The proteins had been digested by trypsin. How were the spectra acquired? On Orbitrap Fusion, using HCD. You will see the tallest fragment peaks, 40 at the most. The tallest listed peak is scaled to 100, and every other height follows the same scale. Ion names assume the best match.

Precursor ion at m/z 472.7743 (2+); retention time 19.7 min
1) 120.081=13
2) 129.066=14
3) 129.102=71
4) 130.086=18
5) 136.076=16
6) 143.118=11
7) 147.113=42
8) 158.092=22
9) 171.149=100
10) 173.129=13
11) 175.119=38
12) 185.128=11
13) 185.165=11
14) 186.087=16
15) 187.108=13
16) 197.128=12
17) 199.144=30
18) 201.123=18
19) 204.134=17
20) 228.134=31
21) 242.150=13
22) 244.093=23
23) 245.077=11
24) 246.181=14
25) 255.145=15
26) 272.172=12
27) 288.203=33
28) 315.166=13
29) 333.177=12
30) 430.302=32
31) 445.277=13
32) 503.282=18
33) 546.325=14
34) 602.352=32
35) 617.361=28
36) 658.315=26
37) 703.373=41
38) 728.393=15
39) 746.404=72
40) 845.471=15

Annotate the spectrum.
y1 147.113, y4 445.277, y5 546.325, y6 617.361, y7 746.404, y8 845.471, b2 199.144, y1-H2O 129.102, y1-NH3 130.086, y2-NH3 201.123, y7-H2O 728.393, a2 171.149

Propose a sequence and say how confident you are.
VVEATNIAK
How sure: 0.99
Close rivals: none

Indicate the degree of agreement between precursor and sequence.
The computed m/z is 472.7742; the error is therefore +0.2 ppm.

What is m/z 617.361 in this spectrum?
The ion at m/z 617.361 is y6, corresponding to the last 6 residues (ATNIAK), charge 1+.

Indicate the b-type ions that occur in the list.
b2.

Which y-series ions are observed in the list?
y1, y4, y5, y6, y7 and y8.